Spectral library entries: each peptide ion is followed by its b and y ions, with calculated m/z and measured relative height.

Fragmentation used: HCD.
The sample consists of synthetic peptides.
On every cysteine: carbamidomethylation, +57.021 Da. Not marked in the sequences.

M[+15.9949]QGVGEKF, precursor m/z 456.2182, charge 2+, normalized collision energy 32
764.394  4% (y7)
636.335  56% (y6)
579.314  16% (y5)
480.245  47% (y4)
432.191  8% (b4)
423.224  7% (y3)
333.123  26% (b3)
294.181  55% (y2)
276.101  39% (b2)
166.086  100% (y1)

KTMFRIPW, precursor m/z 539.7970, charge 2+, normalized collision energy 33
950.492  100% (y7)
849.444  69% (y6)
777.444  11% (b6)
718.404  26% (y5)
664.360  9% (b5)
571.335  7% (y4)
437.752  7% (b7++)
415.234  4% (y3)
389.226  2% (b6++)
361.190  2% (b3)
332.684  2% (b5++)
302.150  58% (y2)
230.150  9% (b2)
205.097  7% (y1)

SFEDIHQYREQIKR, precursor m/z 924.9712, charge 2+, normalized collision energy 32
1674.823  30% (b13)
1546.729  2% (b12)
1433.644  3% (b11)
1305.586  4% (b10)
1257.681  2% (y9)
1120.622  2% (y8)
1020.442  3% (b8)
857.379  5% (b7)
837.915  6% (b13++)
807.921  3% (y12++)
773.868  4% (b12++)
743.400  17% (y11++)
729.320  6% (b6)
717.326  5% (b11++)
685.886  100% (y10++)
673.399  2% (y5)
629.344  9% (y9++)
592.261  3% (b5)
544.357  10% (y4)
479.177  14% (b4)
416.298  3% (y3)
364.150  3% (b3)
303.214  2% (y2)
235.108  9% (b2)
175.119  61% (y1)

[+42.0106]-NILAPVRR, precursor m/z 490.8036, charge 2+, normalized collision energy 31
806.488  12% (b7)
711.462  16% (y6)
598.378  32% (y5)
527.341  52% (y4)
454.266  7% (b4)
430.288  1% (y3)
412.777  23% (y7++)
383.229  43% (b3)
356.235  27% (y6++)
331.220  2% (y2)
299.693  22% (y5++)
270.145  100% (b2)
264.174  24% (y4++)
175.119  52% (y1)

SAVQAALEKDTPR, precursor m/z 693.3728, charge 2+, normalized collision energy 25
1227.669  5% (y11)
1128.601  48% (y10)
1114.574  12% (b11)
1013.526  68% (b10)
1000.542  99% (y9)
929.505  97% (y8)
898.499  2% (b9)
858.468  70% (y7)
770.404  17% (b8)
745.384  64% (y6)
649.857  15% (y12++)
641.362  17% (b7)
616.341  45% (y5)
614.338  100% (y11++)
606.317  2% (b12++)
564.804  93% (y10++)
528.278  30% (b6)
500.775  20% (y9++)
488.246  25% (y4)
465.256  7% (y8++)
457.241  34% (b5)
386.203  24% (b4)
373.219  82% (y3)
272.172  18% (y2)
258.145  37% (b3)
175.119  6% (y1)
159.076  23% (b2)

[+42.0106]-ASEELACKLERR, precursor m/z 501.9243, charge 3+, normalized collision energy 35
932.509  2% (y7)
861.472  1% (y6)
695.859  96% (y11++)
652.343  47% (y10++)
587.822  100% (y9++)
573.347  2% (y4)
523.300  62% (y8++)
466.758  41% (y7++)
460.263  1% (y3)
431.240  11% (y6++)
351.224  3% (y5++)
331.220  14% (y2)
330.130  4% (b3)
201.087  7% (b2)
175.119  16% (y1)
166.114  3% (y2++)

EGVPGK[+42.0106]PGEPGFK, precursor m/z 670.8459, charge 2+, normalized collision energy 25
1055.552  15% (y10)
958.499  2% (y9)
893.436  1% (b9)
731.372  19% (y7)
610.320  5% (b6)
577.814  2% (y11++)
528.280  100% (y10++)
448.255  5% (y4)
286.140  3% (b3)
187.071  4% (b2)

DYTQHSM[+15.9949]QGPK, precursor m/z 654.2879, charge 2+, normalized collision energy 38
1064.410  4% (b9)
1029.478  13% (y9)
1007.389  3% (b8)
928.431  10% (y8)
879.330  4% (b7)
800.372  70% (y7)
732.295  14% (b6)
663.313  74% (y6)
645.263  20% (b5)
596.774  9% (y10++)
576.281  19% (y5)
515.243  20% (y9++)
508.204  4% (b4)
464.719  3% (y8++)
429.246  26% (y4)
400.690  38% (y7++)
380.145  36% (b3)
301.187  68% (y3)
279.098  100% (b2)
244.166  58% (y2)
147.113  14% (y1)

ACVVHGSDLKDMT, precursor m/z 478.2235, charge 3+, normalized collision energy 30
1102.520  3% (y10)
1003.451  17% (y9)
939.435  3% (b9)
866.392  32% (y8)
826.351  5% (b8)
809.371  3% (y7)
722.339  5% (y6)
681.313  52% (y12++)
657.302  4% (b12++)
607.312  17% (y5)
601.298  55% (y11++)
591.782  12% (b11++)
567.271  3% (b5)
551.763  32% (y10++)
502.229  100% (y9++)
494.228  17% (y4)
430.212  2% (b4)
366.133  2% (y3)
331.143  12% (b3)
284.139  8% (b5++)
251.106  16% (y2)
232.075  66% (b2)
120.066  43% (y1)

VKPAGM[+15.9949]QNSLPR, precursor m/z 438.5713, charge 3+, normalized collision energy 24
989.483  3% (y9)
929.451  1% (b9)
918.446  5% (y8)
728.376  1% (b7)
714.389  7% (y6)
607.819  12% (y11++)
600.317  3% (b6)
586.331  17% (y5)
543.772  100% (y10++)
495.245  2% (y9++)
472.288  28% (y4)
459.727  1% (y8++)
453.282  1% (b5)
431.216  1% (y7++)
421.713  1% (b8++)
385.256  12% (y3)
357.698  1% (y6++)
300.662  2% (b6++)
272.172  24% (y2)
228.171  24% (b2)
175.119  3% (y1)